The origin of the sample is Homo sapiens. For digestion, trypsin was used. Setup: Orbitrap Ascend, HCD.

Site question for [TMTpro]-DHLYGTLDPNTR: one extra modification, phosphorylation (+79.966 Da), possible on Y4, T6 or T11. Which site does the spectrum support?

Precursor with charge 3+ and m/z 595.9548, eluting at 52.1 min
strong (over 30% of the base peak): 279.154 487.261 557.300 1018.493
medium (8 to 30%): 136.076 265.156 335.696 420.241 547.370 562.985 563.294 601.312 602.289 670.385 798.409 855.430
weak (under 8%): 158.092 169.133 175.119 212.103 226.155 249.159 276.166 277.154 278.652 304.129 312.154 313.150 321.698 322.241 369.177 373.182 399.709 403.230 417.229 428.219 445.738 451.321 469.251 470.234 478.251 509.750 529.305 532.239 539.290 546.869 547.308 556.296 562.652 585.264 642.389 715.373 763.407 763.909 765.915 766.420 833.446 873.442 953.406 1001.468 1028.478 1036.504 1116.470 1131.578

When tested against b4^2+ at 417.229, b5^2+ at 445.738 and b4 at 833.446, the placement at T6 holds and the placement at Y4 does not. Compatible with y2 at 276.166, y5 at 602.289 and y6 at 715.373: T6. Not compatible: T11. With the modification at T6, the peptide reads [TMTpro]-DHLYGT[Phospho]LDPNTR.

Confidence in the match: 0.99
Interpreted peaks: {"y4": 487.261, "b2": 557.300, "b2^2+": 279.154, "y9-H3PO4": 1018.493, "y8-H3PO4": 855.430, "b1": 420.241, "b3^2+": 335.696, "b3": 670.385, "Y immonium": 136.076, "b8-H3PO4^2+": 601.312, "y7-H3PO4": 798.409, "y5": 602.289, "p-H3PO4^3+": 563.294, "a2": 529.305, "y6": 715.373, "y1": 175.119, "b4^2+": 417.229, "y4-NH3": 470.234, "y8-H3PO4^2+": 428.219, "b5^2+": 445.738, "LY-CO internal": 249.159, "b4": 833.446, "a3": 642.389, "y9": 1116.470, "b2-H2O": 539.290, "y9-H3PO4^2+": 509.750, "y10-H3PO4": 1131.578, "y8": 953.406, "y4-H2O": 469.251, "PN internal": 212.103, "y7-H3PO4^2+": 399.709, "y2": 276.166, "y3-NH3": 373.182, "y5-NH3": 585.264, "y1-NH3": 158.092, "LY internal": 277.154, "PNT internal": 313.150}